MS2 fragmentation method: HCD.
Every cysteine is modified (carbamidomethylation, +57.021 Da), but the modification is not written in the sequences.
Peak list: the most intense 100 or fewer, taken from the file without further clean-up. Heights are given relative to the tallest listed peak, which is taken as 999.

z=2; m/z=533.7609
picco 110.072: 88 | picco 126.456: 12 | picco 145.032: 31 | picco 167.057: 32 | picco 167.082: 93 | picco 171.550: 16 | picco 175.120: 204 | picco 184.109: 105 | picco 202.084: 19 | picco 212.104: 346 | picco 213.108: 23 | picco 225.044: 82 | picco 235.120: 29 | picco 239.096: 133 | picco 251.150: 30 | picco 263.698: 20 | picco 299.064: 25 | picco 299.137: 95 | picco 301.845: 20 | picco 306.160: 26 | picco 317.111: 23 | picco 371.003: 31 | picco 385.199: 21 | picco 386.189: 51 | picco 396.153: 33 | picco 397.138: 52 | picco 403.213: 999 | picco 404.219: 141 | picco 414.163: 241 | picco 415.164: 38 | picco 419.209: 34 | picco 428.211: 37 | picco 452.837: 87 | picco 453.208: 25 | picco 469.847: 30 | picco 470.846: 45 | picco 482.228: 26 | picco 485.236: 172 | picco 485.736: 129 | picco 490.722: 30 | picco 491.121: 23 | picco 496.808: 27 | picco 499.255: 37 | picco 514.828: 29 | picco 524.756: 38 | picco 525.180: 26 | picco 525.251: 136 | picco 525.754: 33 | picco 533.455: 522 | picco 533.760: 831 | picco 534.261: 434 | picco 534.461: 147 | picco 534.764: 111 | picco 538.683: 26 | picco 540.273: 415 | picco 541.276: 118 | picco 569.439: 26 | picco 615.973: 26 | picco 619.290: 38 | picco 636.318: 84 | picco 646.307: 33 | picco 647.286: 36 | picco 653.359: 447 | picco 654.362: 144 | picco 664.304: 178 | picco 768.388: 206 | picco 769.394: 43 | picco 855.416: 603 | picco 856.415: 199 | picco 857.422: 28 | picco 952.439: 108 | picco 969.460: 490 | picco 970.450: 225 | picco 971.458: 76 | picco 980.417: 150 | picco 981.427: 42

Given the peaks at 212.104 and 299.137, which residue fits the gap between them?
The interval measures 87.033 and matches serine (S), residue mass 87.032.

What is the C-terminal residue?
Arginine (R)

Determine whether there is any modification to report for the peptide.
Nope.

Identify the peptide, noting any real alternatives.
PNSDLHPMR
Chance of being right: 99%

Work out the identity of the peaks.
| m/z | ion |
|---|---|
| 110.072 | Imm-H |
| 175.120 | y1 |
| 184.109 | a2 |
| 202.084 | internal-NS |
| 212.104 | b2 |
| 213.108 | b2+i |
| 235.120 | internal-HP |
| 251.150 | internal-LH |
| 299.137 | b3 |
| 306.160 | y2 |
| 317.111 | internal-NSD |
| 386.189 | y3-17 |
| 396.153 | b4-18 |
| 397.138 | b4-17 |
| 403.213 | y3 |
| 404.219 | y3+i |
| 414.163 | b4 |
| 415.164 | b4+i |
| 419.209 | y7-18^2 |
| 428.211 | y7^2 |
| 453.208 | internal-SDLH |
| 485.236 | y8^2 |
| 485.736 | y8^2+i |
| 524.756 | parent-18^2 |
| 525.251 | parent-17^2 |
| 525.754 | parent-17^2+i |
| 533.760 | parent^2 |
| 534.261 | parent^2+i |
| 534.764 | parent^2+2i |
| 540.273 | y4 |
| 541.276 | y4+i |
| 646.307 | b6-18 |
| 647.286 | b6-17 |
| 653.359 | y5 |
| 654.362 | y5+i |
| 664.304 | b6 |
| 768.388 | y6 |
| 769.394 | y6+i |
| 855.416 | y7 |
| 856.415 | y7+i |
| 857.422 | y7+2i |
| 952.439 | y8-17 |
| 969.460 | y8 |

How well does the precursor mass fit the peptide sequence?
Error +4.4 ppm vs. calculated m/z 533.7586.